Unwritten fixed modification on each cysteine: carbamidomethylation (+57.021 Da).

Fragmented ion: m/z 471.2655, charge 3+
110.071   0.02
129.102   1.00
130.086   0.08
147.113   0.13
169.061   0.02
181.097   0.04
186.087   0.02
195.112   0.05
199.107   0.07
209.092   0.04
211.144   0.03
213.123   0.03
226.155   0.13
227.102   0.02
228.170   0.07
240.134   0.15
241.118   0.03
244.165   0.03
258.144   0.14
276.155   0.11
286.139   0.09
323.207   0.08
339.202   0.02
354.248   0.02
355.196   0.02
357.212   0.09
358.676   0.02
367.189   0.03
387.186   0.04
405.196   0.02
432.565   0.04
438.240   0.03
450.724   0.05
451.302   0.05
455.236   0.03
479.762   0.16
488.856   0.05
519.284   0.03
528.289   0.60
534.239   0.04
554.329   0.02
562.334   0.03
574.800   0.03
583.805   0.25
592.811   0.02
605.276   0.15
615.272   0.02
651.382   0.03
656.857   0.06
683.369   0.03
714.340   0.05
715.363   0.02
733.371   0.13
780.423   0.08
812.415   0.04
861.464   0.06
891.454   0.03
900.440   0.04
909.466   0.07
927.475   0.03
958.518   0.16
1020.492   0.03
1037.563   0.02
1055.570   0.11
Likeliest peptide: VKEPPKKAEEEK
Probability: 0.99
Competing matches: none
Modified residues: none
Elemental formula: C62H106N16O21
Theoretical neutral mass: 1410.7718 Da
Precursor mass error: +2.0 ppm
Share of listed intensity explained: 80%
Bond coverage: 11 of 11
Source protein: Neurofilament heavy polypeptide (NEFH, P12036)
Protein positions: 835-846
Protein's organism: Homo sapiens
Neutral mass: 1410.775 Da
Peak labels:
m/z 129.102: y1-H2O
m/z 130.086: y1-NH3
m/z 147.113: y1
m/z 195.112: internal PP
m/z 199.107: internal EP-CO
m/z 209.092: internal EP-H2O
m/z 211.144: b2-NH3
m/z 226.155: internal PK
m/z 227.102: internal EP
m/z 228.170: b2
m/z 258.144: y2-H2O
m/z 276.155: y2
m/z 323.207: internal PPK
m/z 339.202: b3-H2O
m/z 354.248: internal PKK
m/z 355.196: internal KEP
m/z 357.212: b3
m/z 358.676: y6-NH3++
m/z 367.189: y6++
m/z 387.186: y3-H2O
m/z 405.196: y3
m/z 438.240: y11+++
m/z 451.302: internal PPKK
m/z 479.762: y8++
m/z 519.284: y9-H2O++
m/z 528.289: y9++
m/z 534.239: y4
m/z 554.329: internal PKKAE
m/z 583.805: y10-H2O++
m/z 592.811: y10++
m/z 605.276: y5
m/z 651.382: internal PPKKAE
m/z 656.857: y11++
m/z 683.369: internal PKKAEE
m/z 715.363: y6-H2O
m/z 733.371: y6
m/z 861.464: y7
m/z 958.518: y8
m/z 1037.563: y9-H2O
m/z 1055.570: y9

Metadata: Sample source (organism): Homo sapiens. Experimental condition: clinical group: histologically normal; time: adult; material: spinal cord; extract: SDS-PAGE gel protein fractionation; method: gel fractionation, LTQ Orbitrap Elite; fraction: 05. Cleavage enzyme: trypsin. Fragmented using HCD.